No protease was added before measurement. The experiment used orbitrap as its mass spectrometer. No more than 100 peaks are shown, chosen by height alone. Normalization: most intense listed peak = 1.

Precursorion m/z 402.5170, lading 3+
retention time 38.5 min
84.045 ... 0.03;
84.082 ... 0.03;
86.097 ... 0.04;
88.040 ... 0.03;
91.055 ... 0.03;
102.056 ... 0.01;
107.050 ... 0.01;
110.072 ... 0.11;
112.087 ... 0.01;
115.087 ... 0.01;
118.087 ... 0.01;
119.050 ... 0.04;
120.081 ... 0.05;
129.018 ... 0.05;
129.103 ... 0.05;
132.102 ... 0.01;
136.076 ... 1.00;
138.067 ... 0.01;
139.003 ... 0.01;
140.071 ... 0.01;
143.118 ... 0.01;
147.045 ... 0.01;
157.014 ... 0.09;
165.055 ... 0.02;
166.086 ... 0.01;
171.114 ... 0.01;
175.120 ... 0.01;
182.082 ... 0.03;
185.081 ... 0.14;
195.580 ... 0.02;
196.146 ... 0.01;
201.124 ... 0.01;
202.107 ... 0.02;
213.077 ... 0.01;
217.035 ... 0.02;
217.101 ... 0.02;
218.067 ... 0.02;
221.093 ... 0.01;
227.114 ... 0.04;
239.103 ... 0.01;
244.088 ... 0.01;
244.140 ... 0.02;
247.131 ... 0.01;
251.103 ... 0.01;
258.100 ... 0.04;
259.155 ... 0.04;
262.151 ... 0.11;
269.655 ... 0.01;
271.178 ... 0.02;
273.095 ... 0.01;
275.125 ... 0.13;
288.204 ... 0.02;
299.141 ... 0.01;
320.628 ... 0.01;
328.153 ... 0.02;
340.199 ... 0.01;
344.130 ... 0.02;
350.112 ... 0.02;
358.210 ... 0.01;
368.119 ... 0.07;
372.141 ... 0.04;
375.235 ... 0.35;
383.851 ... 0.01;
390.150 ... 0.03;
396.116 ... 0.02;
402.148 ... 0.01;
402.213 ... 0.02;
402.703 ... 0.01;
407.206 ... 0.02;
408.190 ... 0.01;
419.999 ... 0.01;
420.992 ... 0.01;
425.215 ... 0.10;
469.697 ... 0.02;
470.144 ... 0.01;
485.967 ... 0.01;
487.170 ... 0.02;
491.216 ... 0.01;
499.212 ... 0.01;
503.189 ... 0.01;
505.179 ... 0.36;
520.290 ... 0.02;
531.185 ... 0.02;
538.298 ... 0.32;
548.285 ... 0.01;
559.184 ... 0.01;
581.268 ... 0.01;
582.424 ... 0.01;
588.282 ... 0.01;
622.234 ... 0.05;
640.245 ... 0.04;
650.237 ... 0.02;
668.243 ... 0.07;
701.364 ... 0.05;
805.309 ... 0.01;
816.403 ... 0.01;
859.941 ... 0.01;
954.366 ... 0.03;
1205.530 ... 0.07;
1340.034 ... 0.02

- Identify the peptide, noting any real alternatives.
  HHDDYYSRL, almost certain

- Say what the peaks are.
  86.097	imm L/I
88.040	imm D
110.072	imm H
112.087	imm R-NH3
132.102	y1
136.076	imm Y
138.067	b2++
195.580	b3++
244.088	b4-H2O++
244.140	internal-SR
247.131	a2
251.103	internal-YS
269.655	y4++
271.178	y2-NH3
275.125	b2
288.204	y2
358.210	y3-NH3
368.119	internal-HDD
372.141	b3-H2O
375.235	y3
390.150	b3
407.206	internal-YSR
487.170	b4-H2O
505.179	b4
520.290	y4-H2O
531.185	internal-HDDY
538.298	y4
640.245	a5
650.237	b5-H2O
668.243	b5
701.364	y5
1205.530	parent

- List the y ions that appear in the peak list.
  y1, y2, y3, y4 and y5.

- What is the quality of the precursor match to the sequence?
  The calculated m/z equals 402.5160; accordingly, the error equals +2.5 ppm.

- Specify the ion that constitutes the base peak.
  You are looking at imm Y at m/z 136.076, which corresponds to the immonium ion of tyrosine.